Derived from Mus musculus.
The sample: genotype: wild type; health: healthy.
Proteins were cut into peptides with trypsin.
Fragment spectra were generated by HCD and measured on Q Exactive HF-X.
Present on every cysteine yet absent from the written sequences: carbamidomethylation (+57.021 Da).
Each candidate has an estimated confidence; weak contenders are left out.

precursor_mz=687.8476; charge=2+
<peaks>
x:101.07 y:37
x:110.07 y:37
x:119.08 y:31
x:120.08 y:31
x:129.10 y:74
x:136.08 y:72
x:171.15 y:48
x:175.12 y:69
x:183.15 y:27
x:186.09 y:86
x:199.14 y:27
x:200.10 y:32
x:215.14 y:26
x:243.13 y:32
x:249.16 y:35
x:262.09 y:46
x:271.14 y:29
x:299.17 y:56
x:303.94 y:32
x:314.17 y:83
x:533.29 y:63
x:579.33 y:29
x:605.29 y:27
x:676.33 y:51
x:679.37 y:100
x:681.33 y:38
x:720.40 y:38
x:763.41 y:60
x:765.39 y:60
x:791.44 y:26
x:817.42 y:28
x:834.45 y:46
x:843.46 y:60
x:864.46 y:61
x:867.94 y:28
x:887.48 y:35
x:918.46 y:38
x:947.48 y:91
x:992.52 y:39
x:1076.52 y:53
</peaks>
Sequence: [Carbamyl]-AALEGTLAETEAR
Match probability: 85%
Other possibilities: something unlisted (15%)
Modifications: carbamylation on the N-terminus
Molecular formula: C56H95N17O23
Share of listed intensity explained: 27%
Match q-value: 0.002
From protein: Keratin, type I cytoskeletal 19 (Krt19, P19001)
Measured neutral mass: 1373.681 Da
Order not shown by the fragments: A1-A2, G5-L7, E9-A12
What each peak is:
y9: 947.48
b2: 186.09
internal ALE: 314.17
y1: 175.12
b3: 299.17
y10: 1076.52
y6: 676.33
y5: 605.29